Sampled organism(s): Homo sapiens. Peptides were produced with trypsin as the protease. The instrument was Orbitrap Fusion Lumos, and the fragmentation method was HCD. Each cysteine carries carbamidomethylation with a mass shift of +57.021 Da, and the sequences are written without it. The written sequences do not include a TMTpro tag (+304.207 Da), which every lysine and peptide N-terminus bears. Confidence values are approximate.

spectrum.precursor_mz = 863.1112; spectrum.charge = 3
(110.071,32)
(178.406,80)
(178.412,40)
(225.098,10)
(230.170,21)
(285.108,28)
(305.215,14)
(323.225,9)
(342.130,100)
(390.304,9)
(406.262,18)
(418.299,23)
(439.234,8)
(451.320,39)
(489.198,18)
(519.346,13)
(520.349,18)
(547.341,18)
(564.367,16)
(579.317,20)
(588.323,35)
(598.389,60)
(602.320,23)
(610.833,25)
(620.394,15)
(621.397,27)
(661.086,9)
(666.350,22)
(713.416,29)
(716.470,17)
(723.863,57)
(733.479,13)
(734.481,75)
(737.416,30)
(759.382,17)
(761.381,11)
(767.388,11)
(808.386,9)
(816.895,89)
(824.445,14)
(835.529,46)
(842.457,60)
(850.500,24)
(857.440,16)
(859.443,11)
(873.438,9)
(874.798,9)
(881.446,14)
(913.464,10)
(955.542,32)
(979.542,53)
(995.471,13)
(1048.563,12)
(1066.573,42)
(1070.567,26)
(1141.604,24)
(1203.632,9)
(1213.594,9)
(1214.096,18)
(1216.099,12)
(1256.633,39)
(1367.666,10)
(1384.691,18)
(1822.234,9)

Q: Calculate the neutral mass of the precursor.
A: 2586.312 Da, calculated as (m/z − 1.00728) × 3.

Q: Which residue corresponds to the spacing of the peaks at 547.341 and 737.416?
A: The match is tryptophan (W) with oxidation to kynurenine: gap 190.075, residue mass 190.074.

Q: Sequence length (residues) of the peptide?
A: It has 16 residues.

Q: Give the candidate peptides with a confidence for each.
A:
1) IEW(kyn)LESHQDADIEDFK (90%)

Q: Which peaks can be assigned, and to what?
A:
110.071,Imm-H
225.098,int SH
305.215,whole tag
390.304,a1
418.299,b1
451.320,y1
519.346,a2
547.341,b2
598.389,y2
602.320,b7^2
666.350,b8^2
713.416,y3
723.863,b9^2
737.416,b3
759.382,b10^2
761.381,y10^2
808.386,b11-NH3^2
816.895,b11^2
824.445,y4-H2O
842.457,y4
850.500,b4
857.440,precursor-NH3^3
873.438,b12^2
955.542,y5
979.542,b5
995.471,b14^2
1048.563,b6-H2O
1066.573,b6
1070.567,y6
1141.604,y7
1203.632,b7
1256.633,y8
1367.666,y9-NH3
1384.691,y9

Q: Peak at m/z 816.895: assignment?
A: The ion b11^2 gives the peak at m/z 816.895; it corresponds to the first 11 residues (IEWLESHQDAD), charge 2+.

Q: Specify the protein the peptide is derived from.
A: Endoplasmic reticulum chaperone BiP (HSPA5, P11021), residues 602 to 617.

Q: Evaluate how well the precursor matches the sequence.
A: The error is +0.7 ppm relative to the theoretical m/z of 863.1106.

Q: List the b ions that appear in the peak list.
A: b1, b2, b3, b4, b5, b6, b7, b8, b9, b10, b11, b12 and b14.